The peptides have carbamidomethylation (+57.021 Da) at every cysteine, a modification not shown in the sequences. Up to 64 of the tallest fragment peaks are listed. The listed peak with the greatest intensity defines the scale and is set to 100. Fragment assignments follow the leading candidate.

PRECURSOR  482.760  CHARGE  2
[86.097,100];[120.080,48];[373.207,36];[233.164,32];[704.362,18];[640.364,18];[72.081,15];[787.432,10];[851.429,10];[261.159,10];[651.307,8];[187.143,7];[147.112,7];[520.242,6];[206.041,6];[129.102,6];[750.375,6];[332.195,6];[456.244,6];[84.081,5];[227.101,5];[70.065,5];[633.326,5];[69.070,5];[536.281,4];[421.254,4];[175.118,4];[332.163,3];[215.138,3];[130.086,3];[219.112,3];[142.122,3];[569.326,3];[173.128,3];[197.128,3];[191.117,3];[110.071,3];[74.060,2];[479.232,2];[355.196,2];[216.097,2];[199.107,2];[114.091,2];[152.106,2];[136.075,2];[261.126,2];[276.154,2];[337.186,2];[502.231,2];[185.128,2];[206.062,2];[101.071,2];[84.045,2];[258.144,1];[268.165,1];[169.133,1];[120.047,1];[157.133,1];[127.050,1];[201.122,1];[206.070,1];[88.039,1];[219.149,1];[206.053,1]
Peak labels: 147.112 [y1+ +K]; 276.154 [y2+ +E]; 373.207 [y3+ +P]; 520.242 [y4+ +M[Oxidation]]; 633.326 [y5+ +L]; 704.362 [y6+ +A]; 851.429 [y7+ +F]; 261.159 [b2+ +IF]; 332.195 [b3+ +A]; 129.102 [y1-H2O+]; 130.086 [y1-NH3+]; 258.144 [y2-H2O+]; 355.196 [y3-H2O+]; 456.244 [y4-CH4SO+]; 502.231 [y4-H2O+]; 569.326 [y5-CH4SO+]; 640.364 [y6-CH4SO+]; 787.432 [y7-CH4SO+]; 233.164 [a2+]; 157.133 [internal AL-CO]; 185.128 [internal AL]; 191.117 [internal FA-CO]; 199.107 [internal PE-CO]; 219.112 [internal FA]; 227.101 [internal PE]; 261.126 [internal LM[Oxidation]]; 332.163 [internal ALM[Oxidation]]; 479.232 [internal FALM[Oxidation]]; 70.065 [immonium P]; 84.045 [immonium E-H2O]; 84.081 [immonium K-NH3]; 86.097 [immonium L/I]; 120.080 [immonium F]
Potential peptides:
  IFALM[Oxidation]PEK	0.99
Source protein: Small ribosomal subunit protein mS39 (Ptcd3, Q14C51); Stretches of unproven order: none

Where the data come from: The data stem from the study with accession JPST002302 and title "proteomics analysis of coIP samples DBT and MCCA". The biological material was derived from Mus musculus. Sample details: genotype: wild type; treatment: anti-DBT antibody pull-down. Peptides were generated by digestion with trypsin. Instrument: Q Exactive, HCD.